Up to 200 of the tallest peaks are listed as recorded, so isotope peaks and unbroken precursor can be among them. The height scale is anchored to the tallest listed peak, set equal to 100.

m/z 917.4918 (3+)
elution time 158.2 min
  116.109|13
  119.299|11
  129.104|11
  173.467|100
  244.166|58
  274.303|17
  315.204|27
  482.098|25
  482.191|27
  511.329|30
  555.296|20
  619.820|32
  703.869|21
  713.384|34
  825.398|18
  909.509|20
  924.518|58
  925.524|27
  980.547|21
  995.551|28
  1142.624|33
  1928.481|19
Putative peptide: LQAK(cm)DVPVAEEVSALFAGELNPVAPK (prob. 35%)
Ions assigned: 924.52 y9+ | 244.17 y2+ | 713.38 b6+ | 1142.62 y11+ | 619.82 b11++ | 511.33 y5+ | 995.55 y10+ | 315.20 y3+ | 925.52 y9+ isotope | 980.55 b9+ | 703.87 b13-H2O++ | 909.51 b8+ | 555.30 b10++ | 129.10 y1-H2O+

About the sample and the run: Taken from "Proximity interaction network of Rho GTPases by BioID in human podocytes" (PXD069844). The sample was prepared from Homo sapiens. Sample conditions: material: immortalized podocytes, streptavidin pulldown. Proteins were cut into peptides with trypsin. What were the spectra measured on? Orbitrap Fusion.